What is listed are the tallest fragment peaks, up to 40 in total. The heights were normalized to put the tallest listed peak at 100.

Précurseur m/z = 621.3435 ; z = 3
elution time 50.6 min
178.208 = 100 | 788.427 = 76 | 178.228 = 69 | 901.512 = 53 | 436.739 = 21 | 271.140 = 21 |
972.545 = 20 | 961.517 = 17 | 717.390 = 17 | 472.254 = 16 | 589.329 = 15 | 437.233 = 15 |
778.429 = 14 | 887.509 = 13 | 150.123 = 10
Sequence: VK[GG]VTFNSALAQK[GG]EAK [30%]
Labelled peaks: 436.739 [b7-H2O++], 437.233 [b7-NH3++], 472.254 [b8-H2O++], 589.329 [y4+], 717.390 [y5+], 788.427 [y6+], 901.512 [y7+], 961.517 [b8+], 972.545 [y8+]

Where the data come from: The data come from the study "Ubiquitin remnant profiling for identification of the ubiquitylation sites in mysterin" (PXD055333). Sample species: Homo sapiens. Recorded for this sample: strain: HEK293T; material: cells; extract: K-ε-GG ubiquitin remnant peptide enrichment. The proteins were cleaved with trypsin. Spectra were recorded on Orbitrap Fusion Lumos using HCD fragmentation.